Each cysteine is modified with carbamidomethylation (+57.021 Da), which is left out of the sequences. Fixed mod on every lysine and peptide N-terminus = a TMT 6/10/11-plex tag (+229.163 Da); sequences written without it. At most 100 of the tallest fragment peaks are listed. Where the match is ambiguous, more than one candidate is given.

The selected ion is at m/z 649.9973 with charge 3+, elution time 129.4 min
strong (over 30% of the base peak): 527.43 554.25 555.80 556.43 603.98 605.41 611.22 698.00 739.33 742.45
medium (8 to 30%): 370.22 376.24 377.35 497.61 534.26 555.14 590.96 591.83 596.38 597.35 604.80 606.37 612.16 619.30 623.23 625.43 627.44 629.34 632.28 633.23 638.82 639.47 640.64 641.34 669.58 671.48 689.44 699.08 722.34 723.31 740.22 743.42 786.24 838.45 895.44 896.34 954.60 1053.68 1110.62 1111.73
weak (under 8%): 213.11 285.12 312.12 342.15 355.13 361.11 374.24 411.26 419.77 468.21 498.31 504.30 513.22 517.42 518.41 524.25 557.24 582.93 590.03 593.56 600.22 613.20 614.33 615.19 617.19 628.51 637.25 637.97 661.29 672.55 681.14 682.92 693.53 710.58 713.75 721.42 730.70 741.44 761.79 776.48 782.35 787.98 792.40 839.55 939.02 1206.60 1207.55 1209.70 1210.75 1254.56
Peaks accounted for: y2 +WH 342.15, y4 +PD 554.25, y5 +G 611.22, y6 +Q 739.33, y6^2 370.22, y7 +V 838.45, y8 +G 895.44, y9^2 +V 497.61, y11 +PD 1206.60, y11^2 603.98, y12^2 +A 639.47, b4 671.48, b5 +A 742.45, b7 +PD 954.60, b8 +V 1053.68, b8^2 527.43, b9 +G 1110.62, b10 +V 1209.70, b10^2 605.41, b11^2 +Q 669.58, b12^2 +G 698.00, y6-17 722.34, b10-18^2 596.38, y4 M+1 555.14, y5 M+1 612.16, b4 M+1 672.55, y6-17 M+1 723.31, y6 M+1 740.22, b5 M+1 743.42, y8 M+1 896.34, b9 M+1 1111.73, y11 M+1 1207.55, b10 M+1 1210.75
Proposed sequence: VDINAPDVGVQGPDWH
Conf.: 0.99
Molecular formula: C84[13C]4H131N22[15N]O27 | Intensity explained: 57% | Protein match: Neuroblast differentiation-associated protein AHNAK (AHNAK, Q09666) | Protein positions: 2620-2635 | Precursor neutral mass: 1946.970 Da | Residues whose order the peaks leave open: V1-N4, P6-D7, P13-D14, W15-H16

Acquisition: Sample from Homo sapiens. Cleaved with trypsin. Instrument: Orbitrap Fusion, CID. Fragment masses are of low resolution, good to about 0.5 m/z.